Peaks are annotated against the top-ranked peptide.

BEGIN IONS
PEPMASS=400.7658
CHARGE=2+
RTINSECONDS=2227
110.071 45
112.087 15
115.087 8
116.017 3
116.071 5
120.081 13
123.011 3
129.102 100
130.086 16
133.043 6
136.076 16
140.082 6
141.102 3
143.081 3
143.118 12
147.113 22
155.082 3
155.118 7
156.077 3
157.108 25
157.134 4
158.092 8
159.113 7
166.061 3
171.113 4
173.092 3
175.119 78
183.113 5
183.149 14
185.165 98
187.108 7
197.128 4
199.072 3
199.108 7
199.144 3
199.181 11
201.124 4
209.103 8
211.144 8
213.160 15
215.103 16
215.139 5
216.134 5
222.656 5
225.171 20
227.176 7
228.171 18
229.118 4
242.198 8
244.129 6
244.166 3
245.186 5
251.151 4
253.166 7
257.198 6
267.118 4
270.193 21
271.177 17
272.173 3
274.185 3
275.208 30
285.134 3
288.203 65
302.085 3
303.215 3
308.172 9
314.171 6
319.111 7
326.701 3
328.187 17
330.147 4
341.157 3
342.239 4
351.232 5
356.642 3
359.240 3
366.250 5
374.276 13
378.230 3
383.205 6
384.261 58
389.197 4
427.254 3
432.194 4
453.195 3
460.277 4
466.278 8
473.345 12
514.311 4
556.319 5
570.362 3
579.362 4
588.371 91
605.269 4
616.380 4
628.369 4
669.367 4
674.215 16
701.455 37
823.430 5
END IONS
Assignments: 129.102 (y1-H2O), 185.165 (a2), 588.371 (y5), 701.455 (y6), 275.208 (y2), 147.113 (y1), 328.187 (b3), 130.086 (y1-NH3), 213.160 (b2), 374.276 (y3), 473.345 (y4), 257.198 (y2-H2O), 314.171 (int. DVV), 351.232 (y6++), 570.362 (y5-H2O), 427.254 (b4)
Call: VIDVVKK
Match confidence: 99%
Elemental formula: C37H69N9O10
Calculated mass: 799.5167 Da
Matched intensity: 38%
Order not shown by the fragments: none

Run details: Protease for the digest: trypsin. Spectra from Orbitrap Exploris 480, fragmentation method HCD.